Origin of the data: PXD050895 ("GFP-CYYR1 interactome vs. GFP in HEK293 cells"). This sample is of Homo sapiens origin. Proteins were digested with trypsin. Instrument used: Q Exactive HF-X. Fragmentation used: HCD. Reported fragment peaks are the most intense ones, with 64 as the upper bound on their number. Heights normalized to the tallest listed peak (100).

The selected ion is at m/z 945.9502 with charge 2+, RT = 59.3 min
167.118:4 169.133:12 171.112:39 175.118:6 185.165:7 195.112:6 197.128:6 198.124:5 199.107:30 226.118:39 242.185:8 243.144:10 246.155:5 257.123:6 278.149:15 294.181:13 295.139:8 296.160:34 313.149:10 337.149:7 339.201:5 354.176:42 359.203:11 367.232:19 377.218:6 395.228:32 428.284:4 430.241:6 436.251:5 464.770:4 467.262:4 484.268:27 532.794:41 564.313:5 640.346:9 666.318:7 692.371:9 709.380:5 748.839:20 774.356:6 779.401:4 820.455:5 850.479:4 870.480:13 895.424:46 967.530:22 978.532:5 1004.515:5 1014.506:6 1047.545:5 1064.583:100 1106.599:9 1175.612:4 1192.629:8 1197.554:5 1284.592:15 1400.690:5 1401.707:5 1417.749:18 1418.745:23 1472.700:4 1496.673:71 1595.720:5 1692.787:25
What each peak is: 175.118 -> y1; 359.203 -> y3; 430.241 -> y4; 1197.554 -> y12; 1284.592 -> y13; 1496.673 -> y15; 748.839 -> y15^2; 1692.787 -> y17; 895.424 -> y18^2; 199.107 -> b2; 296.160 -> b3; 395.228 -> b4; 278.149 -> b3-H2O; 377.218 -> b4-H2O; 171.112 -> a2; 367.232 -> a4; 294.181 -> internal PPV
Best candidate: TPPVPDSGSANGSFFAPSR - secure
Elemental formula: C83H123N23O28
Calculated mass: 1889.8908 Da
Error: -2.6 ppm
Matched intensity: 41%
Backbone bonds with an ion: 9 of 18
Protein match: Mid1-interacting protein 1 (MID1IP1, Q9NPA3)
Position in protein: 67-85
Residues the ladder does not order: P5-D6, G8-F15, P17-S18